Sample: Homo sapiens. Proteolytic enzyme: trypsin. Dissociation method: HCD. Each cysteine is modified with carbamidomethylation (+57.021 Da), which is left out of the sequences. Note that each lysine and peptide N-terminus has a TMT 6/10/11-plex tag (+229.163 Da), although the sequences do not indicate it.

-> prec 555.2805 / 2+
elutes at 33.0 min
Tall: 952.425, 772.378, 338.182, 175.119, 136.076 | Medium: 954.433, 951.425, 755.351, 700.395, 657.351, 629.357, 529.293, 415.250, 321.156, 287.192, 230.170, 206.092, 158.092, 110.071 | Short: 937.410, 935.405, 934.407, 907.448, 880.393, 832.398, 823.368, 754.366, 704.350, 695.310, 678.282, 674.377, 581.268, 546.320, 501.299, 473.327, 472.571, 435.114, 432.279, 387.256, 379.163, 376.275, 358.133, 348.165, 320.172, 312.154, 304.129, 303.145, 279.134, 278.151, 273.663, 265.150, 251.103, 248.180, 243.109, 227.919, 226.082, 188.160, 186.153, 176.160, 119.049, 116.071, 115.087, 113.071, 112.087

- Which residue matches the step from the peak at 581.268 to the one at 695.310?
  For a gap of 114.042, the match is asparagine (N), with residue mass 114.043.

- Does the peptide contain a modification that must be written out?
  None to report.

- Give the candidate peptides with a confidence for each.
  GQNQDYR (secure, 99%)

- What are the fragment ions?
  immonium R-NH3 at 112.087, immonium Y at 136.076, y1-NH3 at 158.092, y1 at 175.119, tag ion at 230.170, internal QN at 243.109, b1 at 287.192, y2-H2O at 320.172, y2-NH3 at 321.156, y2 at 338.182, internal NQD at 358.133, a2 at 387.256, b2 at 415.250, a3 at 501.299, b3 at 529.293, y4 at 581.268, a4 at 629.357, b4 at 657.351, y5-NH3 at 678.282, y5 at 695.310, b5-H2O at 754.366, b5-NH3 at 755.351, b5 at 772.378, y6 at 823.368

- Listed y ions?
  y1, y2, y4, y5 and y6.

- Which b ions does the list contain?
  b1, b2, b3, b4 and b5.